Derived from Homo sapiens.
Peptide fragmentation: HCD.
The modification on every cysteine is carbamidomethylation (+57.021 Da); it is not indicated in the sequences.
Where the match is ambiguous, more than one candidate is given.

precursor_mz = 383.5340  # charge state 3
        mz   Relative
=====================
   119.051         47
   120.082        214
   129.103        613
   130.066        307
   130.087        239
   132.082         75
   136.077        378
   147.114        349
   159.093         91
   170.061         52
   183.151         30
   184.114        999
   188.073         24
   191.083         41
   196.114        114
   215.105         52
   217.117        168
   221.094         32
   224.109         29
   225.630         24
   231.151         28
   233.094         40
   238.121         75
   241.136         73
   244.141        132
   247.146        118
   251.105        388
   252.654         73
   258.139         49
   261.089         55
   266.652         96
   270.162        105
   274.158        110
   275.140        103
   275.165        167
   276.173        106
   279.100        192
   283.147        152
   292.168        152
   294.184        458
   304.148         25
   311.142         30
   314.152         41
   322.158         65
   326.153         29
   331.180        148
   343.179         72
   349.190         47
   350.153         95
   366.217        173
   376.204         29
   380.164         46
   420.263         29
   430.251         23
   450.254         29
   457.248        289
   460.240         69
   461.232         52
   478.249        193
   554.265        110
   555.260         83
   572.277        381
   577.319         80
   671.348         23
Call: KYWVDYFK
Match confidence: firm
Not ruled out: n/a
Elemental formula: C59H77N11O13
Error: +8.6 ppm
Share of listed intensity explained: 46%
Bonds covered: 6 of 7
Protein match: Neutral cholesterol ester hydrolase 1 (NCEH1, Q6PIU2)
Residues: 250-257
Protein's organism: Homo sapiens
Order taken from the database: K1-Y2
Fragment assignments: 147.114 = y1+; 294.184 = y2+; 457.248 = y3+; 572.277 = y4+; 671.348 = y5+; 292.168 = b2+; 478.249 = b3+; 577.319 = b4+; 129.103 = y1-H2O+; 130.087 = y1-NH3+; 276.173 = y2-H2O+; 554.265 = y4-H2O+; 274.158 = b2-H2O+; 275.140 = b2-NH3+; 460.240 = b3-H2O+; 450.254 = a3+; 120.082 = F immonium; 136.077 = Y immonium; 159.093 = W immonium